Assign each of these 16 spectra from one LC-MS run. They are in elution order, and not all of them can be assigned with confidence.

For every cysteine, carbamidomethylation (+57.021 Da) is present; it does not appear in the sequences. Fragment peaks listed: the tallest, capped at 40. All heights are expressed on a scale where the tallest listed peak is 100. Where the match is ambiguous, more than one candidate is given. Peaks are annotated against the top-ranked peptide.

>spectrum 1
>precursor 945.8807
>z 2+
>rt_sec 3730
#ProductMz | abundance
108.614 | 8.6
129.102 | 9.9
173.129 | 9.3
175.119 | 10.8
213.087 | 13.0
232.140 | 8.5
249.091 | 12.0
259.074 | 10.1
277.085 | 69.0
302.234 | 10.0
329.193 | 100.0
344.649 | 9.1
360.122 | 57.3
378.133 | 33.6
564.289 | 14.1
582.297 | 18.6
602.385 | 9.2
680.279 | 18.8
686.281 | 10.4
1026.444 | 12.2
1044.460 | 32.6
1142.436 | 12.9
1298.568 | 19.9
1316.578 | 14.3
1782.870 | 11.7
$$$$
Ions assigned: 175.12: y1 | 213.09: b2-CH4SO | 232.14: y2 | 249.09: a2 | 259.07: b2-H2O | 277.09: b2 | 329.19: y3 | 360.12: b3-H2O | 378.13: b3 | 582.30: y6-H3PO4 | 680.28: y6 | 1044.46: y11-H3PO4 | 1142.44: y11 | 1316.58: y14-H3PO4
Putative IDs:
1. M(+15.99)ETVSNASSSSNPSS(+79.97)PGR (0.85)
Modified residues: oxidation on M1 and phosphorylation on S15
Share of listed intensity explained: 77%
Neutral mass: 1889.747 Da
Residues the ladder does not order: M1-E2, V4-A7, S8-N12, P13-S15

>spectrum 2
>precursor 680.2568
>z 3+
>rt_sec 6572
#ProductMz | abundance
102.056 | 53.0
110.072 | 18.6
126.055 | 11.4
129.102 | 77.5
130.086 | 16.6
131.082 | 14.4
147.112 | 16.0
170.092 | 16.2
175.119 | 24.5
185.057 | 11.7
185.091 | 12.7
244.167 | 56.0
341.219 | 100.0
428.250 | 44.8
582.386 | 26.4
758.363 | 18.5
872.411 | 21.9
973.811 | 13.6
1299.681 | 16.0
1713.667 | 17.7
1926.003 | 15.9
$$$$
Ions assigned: 102.06: immonium E | 129.10: y1-H2O | 130.09: y1-NH3 | 131.08: a2 | 147.11: y1 | 185.09: internal-SP | 244.17: y2 | 341.22: y3 | 428.25: y4 | 758.36: y7 | 872.41: y8
Putative IDs:
1. SASS(+79.97)DTS(+79.97)EELNSQDSPPK (0.15)
2. SAS(+79.97)S(+79.97)DTSEELNSQDSPPK (0.15)
3. SAS(+79.97)SDTS(+79.97)EELNSQDSPPK (0.10)
4. S(+79.97)ASS(+79.97)DTSEELNSQDSPPK (0.10)
Neutral mass: 2037.749 Da

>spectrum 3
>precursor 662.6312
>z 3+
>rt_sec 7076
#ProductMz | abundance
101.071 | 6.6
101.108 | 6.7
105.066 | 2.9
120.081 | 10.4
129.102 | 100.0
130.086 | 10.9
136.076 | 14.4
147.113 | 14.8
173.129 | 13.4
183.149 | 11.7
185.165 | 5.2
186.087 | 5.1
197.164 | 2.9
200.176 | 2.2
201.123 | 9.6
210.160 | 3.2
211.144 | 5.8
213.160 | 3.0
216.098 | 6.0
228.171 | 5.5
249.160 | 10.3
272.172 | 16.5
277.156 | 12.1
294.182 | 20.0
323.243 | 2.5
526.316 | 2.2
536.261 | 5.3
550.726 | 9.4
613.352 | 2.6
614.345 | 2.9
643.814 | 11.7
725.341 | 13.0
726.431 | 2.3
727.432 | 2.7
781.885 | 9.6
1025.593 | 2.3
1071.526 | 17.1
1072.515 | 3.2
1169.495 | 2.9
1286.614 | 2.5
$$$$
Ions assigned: 101.07: immonium Q | 101.11: a1 | 120.08: immonium F | 129.10: y1-H2O | 130.09: y1-NH3 | 136.08: immonium Y | 147.11: y1 | 200.18: a2 | 210.16: b2-H2O | 211.14: b2-NH3 | 228.17: b2 | 277.16: y2-NH3 | 294.18: y2 | 323.24: b3-H2O | 1169.50: y10-H3PO4
Putative IDs:
1. KVIYSQPS(+79.97)ARS(+79.97)EGEFK (0.55)
2. KVIYS(+79.97)QPSARS(+79.97)EGEFK (0.15)
3. KVIY(+79.97)SQPSARS(+79.97)EGEFK (0.05)
4. KVIYS(+79.97)QPS(+79.97)ARSEGEFK (0.05)
Neutral mass: 1984.872 Da

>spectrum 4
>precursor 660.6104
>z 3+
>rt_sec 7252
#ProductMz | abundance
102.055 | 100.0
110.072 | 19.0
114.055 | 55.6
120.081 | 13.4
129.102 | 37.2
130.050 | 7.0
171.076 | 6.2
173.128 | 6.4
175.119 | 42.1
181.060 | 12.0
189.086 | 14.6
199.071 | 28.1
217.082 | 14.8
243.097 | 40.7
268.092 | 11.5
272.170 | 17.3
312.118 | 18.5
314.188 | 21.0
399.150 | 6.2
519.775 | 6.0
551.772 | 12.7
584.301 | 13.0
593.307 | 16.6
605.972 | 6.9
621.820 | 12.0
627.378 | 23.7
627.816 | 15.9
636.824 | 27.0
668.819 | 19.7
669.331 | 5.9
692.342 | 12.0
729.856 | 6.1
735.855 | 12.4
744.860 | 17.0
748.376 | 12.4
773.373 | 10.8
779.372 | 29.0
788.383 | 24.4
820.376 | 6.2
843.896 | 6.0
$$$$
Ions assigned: 102.06: immonium E | 114.06: b1 | 120.08: immonium F | 175.12: y1 | 243.10: b2 | 312.12: b3-H2O | 314.19: y5++ | 399.15: b4-H2O | 551.77: y10-H3PO4++ | 668.82: y12-H3PO4++ | 820.38: y15-H3PO4++
Putative IDs:
1. (+42.01)-AESSESFTM(+15.99)ASS(+79.97)PAQRR (0.65)
2. (+42.01)-AESSESFTM(+15.99)AS(+79.97)SPAQRR (0.15)
3. (+42.01)-AESSESFT(+79.97)M(+15.99)ASSPAQRR (0.05)
Neutral mass: 1978.809 Da

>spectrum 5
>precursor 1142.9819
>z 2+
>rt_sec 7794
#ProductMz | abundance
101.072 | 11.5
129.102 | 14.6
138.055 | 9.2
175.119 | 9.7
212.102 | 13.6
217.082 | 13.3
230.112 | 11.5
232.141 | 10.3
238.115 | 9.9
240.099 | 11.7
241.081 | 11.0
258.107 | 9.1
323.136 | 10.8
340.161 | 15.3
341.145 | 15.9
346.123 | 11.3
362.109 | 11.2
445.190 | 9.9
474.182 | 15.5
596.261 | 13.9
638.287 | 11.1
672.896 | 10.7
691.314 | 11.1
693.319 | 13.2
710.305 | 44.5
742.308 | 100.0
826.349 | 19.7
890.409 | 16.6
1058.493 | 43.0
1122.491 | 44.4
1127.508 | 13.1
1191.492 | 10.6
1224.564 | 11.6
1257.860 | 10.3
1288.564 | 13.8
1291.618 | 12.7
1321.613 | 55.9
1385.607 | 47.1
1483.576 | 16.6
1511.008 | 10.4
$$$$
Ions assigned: 101.07: immonium Q | 175.12: y1 | 232.14: y2 | 346.12: internal-SEE | 362.11: internal-PPS(+79.97) | 445.19: b4 | 474.18: internal-SEEQ | 596.26: y13-H3PO4++ | 638.29: y6 | 693.32: y15-H3PO4++ | 710.31: y15-CH4SO++ | 742.31: y15++ | 826.35: y8 | 890.41: y10-CH4SO | 1058.49: y12-CH4SO | 1122.49: y12 | 1288.56: y14-H3PO4 | 1385.61: y15-H3PO4 | 1483.58: y15
Putative IDs:
1. VSEEQTQPPS(+79.97)PAGAGMSTAM(+15.99)GR (0.90)
Modified residues: phosphorylation on S10 and oxidation on M20
Share of listed intensity explained: 61%
Neutral mass: 2283.949 Da
Residues the ladder does not order: V1-E4, Q5-Q7, P8-S10, P11-A14, G15-M16, S17-M20

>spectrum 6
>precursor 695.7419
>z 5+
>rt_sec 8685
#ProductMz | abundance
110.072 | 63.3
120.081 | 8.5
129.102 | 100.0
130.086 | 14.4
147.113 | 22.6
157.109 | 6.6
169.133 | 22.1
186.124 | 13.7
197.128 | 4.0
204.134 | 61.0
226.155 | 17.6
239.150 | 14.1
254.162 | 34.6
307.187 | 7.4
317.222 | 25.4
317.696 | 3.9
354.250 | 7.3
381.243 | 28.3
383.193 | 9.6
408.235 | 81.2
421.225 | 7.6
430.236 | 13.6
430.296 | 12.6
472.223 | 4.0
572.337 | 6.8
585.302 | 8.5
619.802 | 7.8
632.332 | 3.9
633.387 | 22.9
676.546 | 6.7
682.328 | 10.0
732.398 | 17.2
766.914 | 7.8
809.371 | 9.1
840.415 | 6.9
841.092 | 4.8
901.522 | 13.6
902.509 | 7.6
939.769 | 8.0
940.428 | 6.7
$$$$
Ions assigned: 110.07: immonium H | 120.08: immonium F | 129.10: y1-H2O | 130.09: y1-NH3 | 147.11: y1 | 169.13: internal-PV-CO | 186.12: y2-H2O | 197.13: internal-PV | 204.13: y2 | 226.16: internal-PK | 254.16: b2 | 307.19: b3-H2O | 317.22: y3 | 354.25: internal-PKK | 381.24: b7-H3PO4++ | 383.19: internal-PVGE | 408.24: b4-H3PO4 | 421.23: b7-H2O++ | 430.24: b7++ | 430.30: y4 | 472.22: internal-PCTI | 572.34: b11-H3PO4++ | 633.39: b6-H3PO4 | 809.37: y15-H2O++ | 901.52: y8
Putative IDs:
1. RPAT(+79.97)PKKPVGEVHSQFSTGHANS(+79.97)PCTIIIGK (0.60)
2. RPAT(+79.97)PKKPVGEVHS(+79.97)QFSTGHANSPCTIIIGK (0.10)
3. RPAT(+79.97)PKKPVGEVHSQFS(+79.97)TGHANSPCTIIIGK (0.10)
4. RPAT(+79.97)PKKPVGEVHSQFST(+79.97)GHANSPCTIIIGK (0.05)
Neutral mass: 3473.673 Da

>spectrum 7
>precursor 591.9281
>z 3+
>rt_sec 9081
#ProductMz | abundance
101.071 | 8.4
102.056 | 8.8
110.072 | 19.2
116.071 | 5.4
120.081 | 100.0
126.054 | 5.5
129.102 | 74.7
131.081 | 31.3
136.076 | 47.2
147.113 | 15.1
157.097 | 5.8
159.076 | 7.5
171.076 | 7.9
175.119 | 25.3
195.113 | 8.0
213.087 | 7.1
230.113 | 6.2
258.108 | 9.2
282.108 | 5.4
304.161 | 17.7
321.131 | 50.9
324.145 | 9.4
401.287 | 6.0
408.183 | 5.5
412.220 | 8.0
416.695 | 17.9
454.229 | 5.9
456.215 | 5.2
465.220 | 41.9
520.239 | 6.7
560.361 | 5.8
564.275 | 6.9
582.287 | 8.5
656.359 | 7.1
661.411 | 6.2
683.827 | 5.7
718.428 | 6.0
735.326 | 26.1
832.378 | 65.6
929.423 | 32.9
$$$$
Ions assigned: 101.07: immonium Q | 102.06: immonium E | 120.08: immonium F | 171.08: b2-H3PO4 | 175.12: y1 | 195.11: internal-PP | 230.11: internal-TQ | 258.11: b3-H3PO4 | 304.16: y2 | 408.18: y7-NH3++ | 416.70: y7++ | 456.22: y8-H2O++ | 465.22: y8++ | 520.24: y4 | 735.33: y6 | 832.38: y7 | 929.42: y8
Putative IDs:
1. TS(+79.97)SLTQFPPSQSEER (0.60)
2. TSS(+79.97)LTQFPPSQSEER (0.15)
3. TSSLT(+79.97)QFPPSQSEER (0.10)
4. T(+79.97)SSLTQFPPSQSEER (0.10)
Neutral mass: 1772.762 Da

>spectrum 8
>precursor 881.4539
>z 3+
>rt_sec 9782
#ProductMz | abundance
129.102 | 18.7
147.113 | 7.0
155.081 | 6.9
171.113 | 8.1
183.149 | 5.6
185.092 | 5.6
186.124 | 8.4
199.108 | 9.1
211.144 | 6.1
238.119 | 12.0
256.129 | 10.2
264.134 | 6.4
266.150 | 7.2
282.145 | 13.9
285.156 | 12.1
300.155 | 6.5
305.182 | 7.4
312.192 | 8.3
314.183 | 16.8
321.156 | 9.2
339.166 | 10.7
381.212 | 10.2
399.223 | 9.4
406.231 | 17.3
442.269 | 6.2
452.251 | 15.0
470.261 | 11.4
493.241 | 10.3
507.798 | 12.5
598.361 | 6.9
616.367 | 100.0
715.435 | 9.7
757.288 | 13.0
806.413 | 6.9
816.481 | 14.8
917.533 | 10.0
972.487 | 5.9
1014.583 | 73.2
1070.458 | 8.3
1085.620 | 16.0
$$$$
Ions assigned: 129.10: y1-H2O | 147.11: y1 | 155.08: internal-PG | 171.11: internal-PT-CO | 183.15: internal-PI-CO | 185.09: internal-PS | 186.12: b2 | 199.11: internal-PT | 211.14: internal-PI | 238.12: internal-PGT-H2O | 256.13: internal-PGT | 264.13: internal-PSP-H2O | 266.15: internal-APP | 282.15: internal-PSP | 300.16: internal-PTT | 305.18: y3 | 312.19: internal-PIT | 314.18: b4 | 339.17: internal-PSPG | 399.22: internal-PTTV | 406.23: y4 | 470.26: internal-PGTTL | 507.80: y10++ | 598.36: y6-H2O | 616.37: y6 | 715.44: y7 | 806.41: b10-H3PO4 | 816.48: y8 | 917.53: y9 | 1014.58: y10 | 1070.46: b12-H2O | 1085.62: y11
Putative IDs:
1. GKGAPPAGTS(+79.97)PSPGTTLAPTTVPITSAK (0.55)
2. GKGAPPAGTSPS(+79.97)PGTTLAPTTVPITSAK (0.20)
3. GKGAPPAGT(+79.97)SPSPGTTLAPTTVPITSAK (0.10)
Neutral mass: 2641.340 Da

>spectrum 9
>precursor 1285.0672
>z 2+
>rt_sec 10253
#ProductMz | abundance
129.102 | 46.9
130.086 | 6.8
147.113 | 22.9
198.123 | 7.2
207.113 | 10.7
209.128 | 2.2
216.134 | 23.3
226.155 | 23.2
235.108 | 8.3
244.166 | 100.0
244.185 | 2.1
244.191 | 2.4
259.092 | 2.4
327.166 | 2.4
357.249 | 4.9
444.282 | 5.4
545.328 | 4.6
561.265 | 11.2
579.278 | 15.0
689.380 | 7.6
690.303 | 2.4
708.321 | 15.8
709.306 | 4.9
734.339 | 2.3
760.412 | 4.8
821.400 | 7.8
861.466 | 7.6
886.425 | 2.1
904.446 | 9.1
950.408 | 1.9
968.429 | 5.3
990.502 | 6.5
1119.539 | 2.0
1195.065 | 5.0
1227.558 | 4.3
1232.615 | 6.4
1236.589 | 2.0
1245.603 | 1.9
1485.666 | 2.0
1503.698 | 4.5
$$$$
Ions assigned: 129.10: y1-H2O | 130.09: y1-NH3 | 147.11: y1 | 198.12: internal-SK-H2O | 207.11: a2 | 216.13: internal-SK | 226.16: y2-H2O | 235.11: b2 | 244.17: y2 | 259.09: internal-EE | 357.25: y3 | 444.28: y4 | 545.33: y5 | 561.27: b5-H2O | 579.28: b5 | 689.38: y7 | 690.30: b6-H2O | 708.32: b6 | 760.41: y8 | 821.40: b7 | 861.47: y9 | 968.43: b8 | 990.50: y10 | 1119.54: y11 | 1232.62: y12 | 1503.70: y15-H3PO4
Putative IDs:
1. SFSKEELM(+15.99)SS(+79.97)DLEETAGSTSIPK (0.65)
2. SFSKEELM(+15.99)S(+79.97)SDLEETAGSTSIPK (0.35)
Neutral mass: 2568.120 Da

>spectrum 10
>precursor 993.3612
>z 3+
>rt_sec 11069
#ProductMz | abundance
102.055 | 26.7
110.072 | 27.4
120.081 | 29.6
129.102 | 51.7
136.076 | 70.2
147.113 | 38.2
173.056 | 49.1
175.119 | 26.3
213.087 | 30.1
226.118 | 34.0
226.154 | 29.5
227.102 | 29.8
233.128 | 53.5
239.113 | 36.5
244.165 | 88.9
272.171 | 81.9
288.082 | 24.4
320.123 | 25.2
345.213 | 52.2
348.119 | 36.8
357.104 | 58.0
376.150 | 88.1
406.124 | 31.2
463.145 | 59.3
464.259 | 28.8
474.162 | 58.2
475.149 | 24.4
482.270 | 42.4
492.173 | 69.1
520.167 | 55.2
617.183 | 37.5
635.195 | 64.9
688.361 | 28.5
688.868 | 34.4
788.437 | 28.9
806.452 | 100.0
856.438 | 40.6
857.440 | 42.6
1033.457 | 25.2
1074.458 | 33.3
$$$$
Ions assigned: 102.06: immonium E | 110.07: immonium H | 120.08: immonium F | 129.10: y1-H2O | 136.08: immonium Y | 147.11: y1 | 173.06: b2 | 213.09: internal-DP | 226.12: internal-PQ | 226.15: y2-H2O | 233.13: y4-NH3++ | 239.11: internal-HT | 244.17: y2 | 288.08: b3 | 345.21: y3 | 357.10: b4-H3PO4 | 376.15: internal-YDP | 464.26: y4-H2O | 482.27: y4 | 520.17: b5-H3PO4 | 635.20: b6-H3PO4 | 788.44: y7-H2O | 806.45: y7 | 1074.46: y18-H3PO4++
Putative IDs:
1. DGDS(+79.97)YDPYDFS(+79.97)DTEEEM(+15.99)PQVHTPK (0.55)
2. DGDS(+79.97)YDPYDFSDT(+79.97)EEEM(+15.99)PQVHTPK (0.30)
Neutral mass: 2977.062 Da

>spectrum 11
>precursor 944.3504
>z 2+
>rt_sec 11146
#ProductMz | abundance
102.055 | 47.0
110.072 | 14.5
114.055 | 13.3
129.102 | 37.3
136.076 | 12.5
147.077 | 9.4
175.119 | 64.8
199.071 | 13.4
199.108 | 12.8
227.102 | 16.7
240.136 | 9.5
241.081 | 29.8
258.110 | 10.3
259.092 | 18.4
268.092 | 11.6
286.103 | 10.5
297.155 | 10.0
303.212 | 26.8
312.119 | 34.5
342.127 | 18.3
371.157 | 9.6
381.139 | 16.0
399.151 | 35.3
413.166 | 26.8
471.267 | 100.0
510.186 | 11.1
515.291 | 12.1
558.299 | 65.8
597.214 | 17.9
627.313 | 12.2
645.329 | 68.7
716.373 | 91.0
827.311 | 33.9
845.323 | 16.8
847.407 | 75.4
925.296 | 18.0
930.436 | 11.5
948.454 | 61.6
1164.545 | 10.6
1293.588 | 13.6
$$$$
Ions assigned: 102.06: immonium E | 114.06: b1 | 175.12: y1 | 297.16: internal-PAQ | 312.12: b3-H3PO4 | 399.15: b4-H3PO4 | 471.27: y4 | 558.30: y5 | 627.31: y6-H2O | 645.33: y6 | 716.37: y7 | 847.41: y8 | 930.44: y9-H2O | 948.45: y9 | 1164.55: y11-H3PO4 | 1293.59: y12-H3PO4
Putative IDs:
1. (+42.01)-AES(+79.97)SES(+79.97)FTMASSPAQR (0.70)
2. (+42.01)-AESS(+79.97)ES(+79.97)FTMASSPAQR (0.25)
Neutral mass: 1886.686 Da

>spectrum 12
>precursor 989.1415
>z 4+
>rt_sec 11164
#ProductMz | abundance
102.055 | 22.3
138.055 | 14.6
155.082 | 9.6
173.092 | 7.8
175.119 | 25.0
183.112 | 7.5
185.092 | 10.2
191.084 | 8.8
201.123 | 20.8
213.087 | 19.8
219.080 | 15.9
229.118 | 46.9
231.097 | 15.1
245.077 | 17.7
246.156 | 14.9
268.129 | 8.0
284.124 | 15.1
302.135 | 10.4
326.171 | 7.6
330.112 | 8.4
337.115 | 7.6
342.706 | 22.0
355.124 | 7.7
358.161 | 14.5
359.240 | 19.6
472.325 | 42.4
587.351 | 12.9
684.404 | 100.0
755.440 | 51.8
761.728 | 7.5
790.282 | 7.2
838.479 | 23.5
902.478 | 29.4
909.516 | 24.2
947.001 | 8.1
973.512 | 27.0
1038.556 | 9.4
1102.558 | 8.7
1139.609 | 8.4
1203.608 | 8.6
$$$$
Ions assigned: 102.06: immonium E | 155.08: internal-AT-H2O | 173.09: internal-AT | 175.12: y1 | 185.09: internal-PS | 191.08: internal-AM(+15.99)-CO | 201.12: a2 | 213.09: internal-PD | 219.08: internal-AM(+15.99) | 229.12: b2 | 231.10: internal-TE | 245.08: internal-DE | 246.16: y2 | 284.12: internal-APD | 302.14: internal-TEA | 326.17: internal-PDI | 342.71: y6++ | 358.16: b3 | 359.24: y3 | 472.33: y4 | 587.35: y5 | 684.40: y6 | 755.44: y7 | 838.48: y8-CH4SO | 902.48: y8 | 909.52: y9-CH4SO | 973.51: y9 | 1038.56: y10-CH4SO | 1102.56: y10 | 1139.61: y11-CH4SO | 1203.61: y11
Putative IDs:
1. IDEPST(+79.97)PYHSM(+15.99)MGDDEDACSDTEATEAM(+15.99)APDILAR (0.35)
2. IDEPSTPYHS(+79.97)M(+15.99)MGDDEDACSDTEATEAM(+15.99)APDILAR (0.15)
3. IDEPS(+79.97)TPYHSM(+15.99)MGDDEDACSDTEATEAM(+15.99)APDILAR (0.15)
4. IDEPSTPYHSM(+15.99)MGDDEDACS(+79.97)DTEATEAM(+15.99)APDILAR (0.10)
Neutral mass: 3952.537 Da

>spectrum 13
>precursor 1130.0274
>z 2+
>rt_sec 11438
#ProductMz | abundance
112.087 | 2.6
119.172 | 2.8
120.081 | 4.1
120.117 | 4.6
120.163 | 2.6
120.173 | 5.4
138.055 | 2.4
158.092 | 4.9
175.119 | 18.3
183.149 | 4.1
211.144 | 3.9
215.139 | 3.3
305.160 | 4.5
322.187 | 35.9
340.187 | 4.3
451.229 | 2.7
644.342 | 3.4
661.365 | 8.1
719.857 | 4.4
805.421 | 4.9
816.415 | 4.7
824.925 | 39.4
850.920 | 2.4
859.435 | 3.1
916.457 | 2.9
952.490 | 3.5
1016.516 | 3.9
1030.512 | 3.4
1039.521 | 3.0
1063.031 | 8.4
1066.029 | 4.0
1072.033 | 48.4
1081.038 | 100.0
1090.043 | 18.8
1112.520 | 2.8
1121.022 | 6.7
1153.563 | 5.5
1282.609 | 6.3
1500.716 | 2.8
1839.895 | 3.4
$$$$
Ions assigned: 112.09: immonium R-NH3 | 120.08: immonium F | 158.09: y1-NH3 | 175.12: y1 | 183.15: internal-PL-CO | 211.14: internal-PL | 215.14: a2 | 305.16: y2-NH3 | 322.19: y2 | 340.19: internal-PLE | 451.23: y3 | 644.34: y5-NH3 | 661.37: y5 | 719.86: y12++ | 805.42: y7 | 816.42: y14-NH3++ | 824.93: y14++ | 859.44: y15-H3PO4++ | 916.46: y16-H3PO4++ | 952.49: y8 | 1016.52: y18-H3PO4++ | 1039.52: y9 | 1081.04: precursor-H3PO4++ | 1121.02: precursor-H2O++ | 1153.56: y10 | 1282.61: y11 | 1500.72: b14-H3PO4 | 1839.90: b17-H3PO4
Putative IDs:
1. ELSNS(+79.97)PLRENSFGSPLEFR (0.99)
Modified residues: phosphorylation on S5
Share of listed intensity explained: 73%
Neutral mass: 2258.040 Da
Residues the ladder does not order: E1-S5, P6-L7, G13-S14, P15-L16

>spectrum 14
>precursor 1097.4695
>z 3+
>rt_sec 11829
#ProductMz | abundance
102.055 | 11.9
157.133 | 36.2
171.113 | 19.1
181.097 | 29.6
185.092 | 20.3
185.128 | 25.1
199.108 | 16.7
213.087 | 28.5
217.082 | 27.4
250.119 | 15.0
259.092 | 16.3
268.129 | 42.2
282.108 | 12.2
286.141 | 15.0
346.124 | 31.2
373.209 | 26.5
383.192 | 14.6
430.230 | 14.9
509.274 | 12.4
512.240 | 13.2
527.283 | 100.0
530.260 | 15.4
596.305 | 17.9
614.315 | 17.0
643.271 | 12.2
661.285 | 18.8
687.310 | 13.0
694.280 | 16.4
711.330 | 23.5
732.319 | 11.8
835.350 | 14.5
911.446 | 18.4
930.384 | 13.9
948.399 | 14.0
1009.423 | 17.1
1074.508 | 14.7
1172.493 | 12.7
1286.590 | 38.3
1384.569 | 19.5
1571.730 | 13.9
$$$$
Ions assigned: 102.06: immonium E | 157.13: a2 | 171.11: internal-PT-CO | 181.10: internal-PT-H2O | 185.09: internal-SP | 185.13: b2 | 199.11: internal-PT | 213.09: internal-PD | 217.08: internal-SE | 259.09: internal-EE | 268.13: internal-SPT-H2O | 286.14: internal-SPT | 346.12: internal-SEE | 373.21: y3 | 383.19: b4-H2O | 430.23: y4 | 509.27: y5-H2O | 512.24: b5-H2O | 527.28: y5 | 596.31: y6-H3PO4 | 643.27: b6-H2O | 661.29: b6 | 687.31: y13-H3PO4++ | 694.28: y6 | 711.33: y7-H3PO4 | 732.32: b7 | 835.35: y15++ | 911.45: y9-H3PO4 | 930.38: b9-H2O | 948.40: b9 | 1009.42: y9 | 1074.51: y10-H3PO4 | 1172.49: y10 | 1286.59: y12-H3PO4 | 1384.57: y12 | 1571.73: y15-H3PO4
Putative IDs:
1. ALSEEMADTLEEGSASPTSPDYSLDS(+79.97)PGPEK (0.90)
Modified residues: phosphorylation on S26
Share of listed intensity explained: 93%
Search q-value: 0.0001
Neutral mass: 3289.387 Da
Residues the ladder does not order: A1-L2, S3-M6, D8-T9, L10-S16, P17-S19, P20-D21, S23-D25, P29-K31

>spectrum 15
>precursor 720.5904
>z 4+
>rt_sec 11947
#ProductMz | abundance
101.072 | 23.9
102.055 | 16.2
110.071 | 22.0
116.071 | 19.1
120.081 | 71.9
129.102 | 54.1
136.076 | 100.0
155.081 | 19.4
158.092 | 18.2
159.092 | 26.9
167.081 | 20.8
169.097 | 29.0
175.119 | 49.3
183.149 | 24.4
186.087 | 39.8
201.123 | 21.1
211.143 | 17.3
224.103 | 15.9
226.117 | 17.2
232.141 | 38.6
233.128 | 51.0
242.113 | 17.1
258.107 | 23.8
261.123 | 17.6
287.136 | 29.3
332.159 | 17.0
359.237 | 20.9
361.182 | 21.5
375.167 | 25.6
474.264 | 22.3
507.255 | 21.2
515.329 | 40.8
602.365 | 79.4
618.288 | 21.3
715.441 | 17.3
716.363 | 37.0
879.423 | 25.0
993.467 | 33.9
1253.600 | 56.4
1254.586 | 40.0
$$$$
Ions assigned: 101.07: immonium Q | 102.06: immonium E | 136.08: immonium Y | 158.09: y1-NH3 | 175.12: y1 | 224.10: internal-SGP-H2O | 232.14: y2 | 242.11: internal-SGP | 258.11: b3-H2O | 287.14: internal-TGQ | 332.16: internal-PAY | 361.18: y3 | 375.17: internal-PYN | 474.26: y4 | 618.29: y10-H2O++ | 716.36: y6 | 879.42: y7 | 993.47: y8 | 1253.60: y10
Putative IDs:
1. TSSISGPLS(+79.97)PAYTGQVPYNYNQLEGR (0.40)
2. TS(+79.97)SISGPLSPAYTGQVPYNYNQLEGR (0.15)
3. TSS(+79.97)ISGPLSPAYTGQVPYNYNQLEGR (0.10)
4. TSSIS(+79.97)GPLSPAYTGQVPYNYNQLEGR (0.10)
Neutral mass: 2878.332 Da

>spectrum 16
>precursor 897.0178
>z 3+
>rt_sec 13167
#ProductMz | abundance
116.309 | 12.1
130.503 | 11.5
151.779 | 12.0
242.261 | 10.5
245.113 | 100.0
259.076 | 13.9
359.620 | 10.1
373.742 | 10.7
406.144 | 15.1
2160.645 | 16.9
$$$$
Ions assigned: 245.11: y2 | 259.08: b2 | 406.14: b3
Putative IDs:
1. (-17.03)-QM(+15.99)FSDAGS(+79.97)GDDALDGDDDLVIDIPE (0.30)
2. (-17.03)-QM(+15.99)FS(+79.97)DAGSGDDALDGDDDLVIDIPE (0.30)
Neutral mass: 2688.032 Da

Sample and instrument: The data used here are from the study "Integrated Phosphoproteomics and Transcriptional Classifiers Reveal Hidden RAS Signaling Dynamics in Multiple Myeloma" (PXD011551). Sample source (organism): Homo sapiens. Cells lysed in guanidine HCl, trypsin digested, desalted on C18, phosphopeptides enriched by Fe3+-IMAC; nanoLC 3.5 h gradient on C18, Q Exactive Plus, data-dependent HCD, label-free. Conditions of this sample: health: multiple myeloma; strain: MM.1S; extract: phosphopeptide enrichment (Fe3+-IMAC). Peptides were produced with trypsin as the protease. The instrument was Q Exactive Plus, and the fragmentation method was HCD.